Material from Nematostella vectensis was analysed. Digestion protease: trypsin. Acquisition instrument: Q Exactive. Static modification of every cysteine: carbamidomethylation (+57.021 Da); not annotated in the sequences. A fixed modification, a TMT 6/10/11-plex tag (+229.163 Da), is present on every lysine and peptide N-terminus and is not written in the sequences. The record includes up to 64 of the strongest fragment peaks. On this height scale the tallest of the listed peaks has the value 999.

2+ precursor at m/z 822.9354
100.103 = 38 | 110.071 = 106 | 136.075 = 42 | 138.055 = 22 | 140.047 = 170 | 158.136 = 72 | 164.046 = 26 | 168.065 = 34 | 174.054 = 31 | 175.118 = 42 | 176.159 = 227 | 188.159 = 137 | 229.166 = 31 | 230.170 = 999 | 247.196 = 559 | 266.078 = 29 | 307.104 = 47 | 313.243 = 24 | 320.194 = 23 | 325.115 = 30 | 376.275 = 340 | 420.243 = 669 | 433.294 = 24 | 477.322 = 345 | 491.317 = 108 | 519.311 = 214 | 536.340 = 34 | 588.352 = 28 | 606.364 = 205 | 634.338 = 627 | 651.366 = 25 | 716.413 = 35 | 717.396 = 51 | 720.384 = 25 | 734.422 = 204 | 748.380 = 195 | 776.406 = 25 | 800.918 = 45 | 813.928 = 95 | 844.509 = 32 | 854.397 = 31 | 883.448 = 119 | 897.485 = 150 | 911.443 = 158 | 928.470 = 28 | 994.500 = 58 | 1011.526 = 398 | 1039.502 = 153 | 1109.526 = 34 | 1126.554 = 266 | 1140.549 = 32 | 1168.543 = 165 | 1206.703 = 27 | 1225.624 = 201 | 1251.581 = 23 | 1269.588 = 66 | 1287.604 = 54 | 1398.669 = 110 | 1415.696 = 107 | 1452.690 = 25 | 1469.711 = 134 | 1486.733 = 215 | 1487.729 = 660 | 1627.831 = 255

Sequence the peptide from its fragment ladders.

Precursor neutral mass is 1643.856 Da (m/z 822.9354, charge state 2+).

The y-ion series, read from the C-terminus, with a start of 19.018 (water plus a proton):
y1 376.275: +357.257 = K(+229.16)
y2 477.322: +101.047 = T
y3 606.364: +129.042 = E
y4 734.422: +128.058 = Q
y5 897.485: +163.063 = Y
y6 1011.526: +114.041 = N
y7 1126.554: +115.028 = D
y8 1225.624: +99.070 = V
Subtract the last y ion from the whole peptide (MH+): 419.24 = W(+3.99) with the terminal +229.16

b-ion series, N-terminus onward, starting at 1.007 (a proton):
b1 420.243: +419.236 = W(+3.99) with the terminal +229.16
b2 519.311: +99.068 = V
b3 634.338: +115.027 = D
b4 748.380: +114.042 = N
b5 911.443: +163.063 = Y
b6 1039.502: +128.059 = Q
b7 1168.543: +129.041 = E
b8 1269.588: +101.045 = T
Step from the final b ion to the whole peptide (MH+ - H2O): 357.26 = K(+229.16)

The peptide W[Trp->Kynurenin]VDNYQETK is the match, with a theoretical mass of 1643.856 Da.

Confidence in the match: 90%
Identified fragments: {"cleaved tag": 230.170, "b1": 420.243, "b3": 634.338, "y6": 1011.526, "y2": 477.322, "y1": 376.275, "y7": 1126.554, "b2": 519.311, "y3": 606.364, "y4": 734.422, "y8": 1225.624, "b4": 748.380, "b7": 1168.543, "b5": 911.443, "b6": 1039.502, "y5": 897.485, "a5": 883.448, "a2": 491.317, "parent-H2O²⁺": 813.928, "b8": 1269.588, "y6-NH3": 994.500, "y4-NH3": 717.396, "imm(Y)": 136.075, "y4-H2O": 716.413, "y7-NH3": 1109.526, "a7": 1140.549, "y3-H2O": 588.352, "a4": 720.384, "b8-H2O": 1251.581}